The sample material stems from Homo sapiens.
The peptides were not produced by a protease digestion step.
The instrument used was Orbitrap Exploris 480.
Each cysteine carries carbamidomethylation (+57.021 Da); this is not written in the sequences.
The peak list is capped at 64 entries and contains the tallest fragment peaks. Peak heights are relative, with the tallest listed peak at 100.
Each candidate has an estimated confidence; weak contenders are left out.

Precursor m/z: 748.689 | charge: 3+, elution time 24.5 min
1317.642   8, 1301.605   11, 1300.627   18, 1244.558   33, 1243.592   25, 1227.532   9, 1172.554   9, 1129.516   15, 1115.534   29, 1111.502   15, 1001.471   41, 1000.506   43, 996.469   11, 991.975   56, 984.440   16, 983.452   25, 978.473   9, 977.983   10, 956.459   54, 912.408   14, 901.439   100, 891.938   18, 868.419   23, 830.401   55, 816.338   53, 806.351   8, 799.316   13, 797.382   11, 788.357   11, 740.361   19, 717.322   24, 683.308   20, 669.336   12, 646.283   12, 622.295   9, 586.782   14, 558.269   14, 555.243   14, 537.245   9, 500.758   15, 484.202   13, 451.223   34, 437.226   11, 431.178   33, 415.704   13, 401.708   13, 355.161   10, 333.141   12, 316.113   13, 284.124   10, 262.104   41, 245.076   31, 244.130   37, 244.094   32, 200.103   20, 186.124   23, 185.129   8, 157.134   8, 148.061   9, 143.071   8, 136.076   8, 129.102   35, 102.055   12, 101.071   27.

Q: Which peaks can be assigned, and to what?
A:
901.439: b9
991.975: b21++
830.401: b8
956.459: b20++
816.338: y8
1000.506: b10
262.104: y2
451.223: b9++
244.094: y2-H2O
245.076: y2-NH3
1115.534: b11
101.071: imm(Q)
1243.592: b13
983.452: y10-H2O
717.322: b7
186.124: int GK
200.103: int AQ
891.938: b19++
1300.627: b14
1111.502: y12-H2O
500.758: b10++
1129.516: y12
558.269: b11++
555.243: int PGAEEA
586.782: b12++
799.316: y8-NH3
316.113: y3-NH3
415.704: b8++
484.202: int PGAEE
102.055: imm(E)
646.283: b6
333.141: y3
355.161: int PGAE
622.295: b13++
1172.554: b12
185.129: int AL
157.134: int AL-CO

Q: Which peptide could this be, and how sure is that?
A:
  GESRSEALAVDGAGKPGAEEAQD | 0.99

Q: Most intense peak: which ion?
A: Identity of m/z 901.439: b9 - the first 9 residues (GESRSEALA), charge 1+.

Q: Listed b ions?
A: b6, b7, b8, b9, b10, b11, b12, b13, b14, b19, b20 and b21.

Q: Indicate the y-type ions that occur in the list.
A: y2, y3, y8 and y12.